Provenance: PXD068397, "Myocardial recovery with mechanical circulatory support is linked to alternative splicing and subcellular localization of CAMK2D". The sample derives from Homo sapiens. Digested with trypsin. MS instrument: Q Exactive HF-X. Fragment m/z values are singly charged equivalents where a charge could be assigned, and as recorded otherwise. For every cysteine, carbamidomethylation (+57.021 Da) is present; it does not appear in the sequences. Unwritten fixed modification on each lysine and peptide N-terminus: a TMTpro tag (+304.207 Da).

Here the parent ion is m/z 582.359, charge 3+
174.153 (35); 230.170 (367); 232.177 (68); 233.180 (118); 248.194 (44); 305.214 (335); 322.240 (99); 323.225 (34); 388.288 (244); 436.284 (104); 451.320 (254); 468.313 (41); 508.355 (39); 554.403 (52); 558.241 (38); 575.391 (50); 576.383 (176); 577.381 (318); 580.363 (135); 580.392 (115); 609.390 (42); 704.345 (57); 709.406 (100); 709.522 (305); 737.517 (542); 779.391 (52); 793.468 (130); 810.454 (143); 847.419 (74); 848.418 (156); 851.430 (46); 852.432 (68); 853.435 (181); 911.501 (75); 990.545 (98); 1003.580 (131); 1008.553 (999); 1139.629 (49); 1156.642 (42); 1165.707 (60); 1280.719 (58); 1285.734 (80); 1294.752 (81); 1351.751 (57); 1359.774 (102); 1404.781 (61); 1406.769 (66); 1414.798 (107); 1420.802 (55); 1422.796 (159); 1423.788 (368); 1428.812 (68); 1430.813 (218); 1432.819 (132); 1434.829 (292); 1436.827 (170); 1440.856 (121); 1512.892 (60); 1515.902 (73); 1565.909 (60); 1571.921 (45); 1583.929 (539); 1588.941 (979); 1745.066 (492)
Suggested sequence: KPTTEEK
Estimated probability: 0.99
Other possibilities: none found
Mods: only the fixed ones; Chemical formula: C59[13C]21H136N12[15N]6O23; Monoisotopic mass: 1744.0552 Da; Matched intensity: 35%; Backbone bonds with an ion: 6 of 6; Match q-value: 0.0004; Source protein: Large ribosomal subunit protein uL4 (RPL4, P36578); Residues: 417-423; Organism: Homo sapiens; Residues whose order the peaks leave open: none
What each peak is: tag ion (305.21), y1 (451.32), b3++ (468.31), int(PTTEE) (558.24), y2 (580.36), y3 (709.41), a1 (709.52), b1 (737.52), y4 (810.45), y5 (911.50), y6-H2O (990.55), y6 (1008.55), b5 (1165.71), b6 (1294.75), p (1745.07)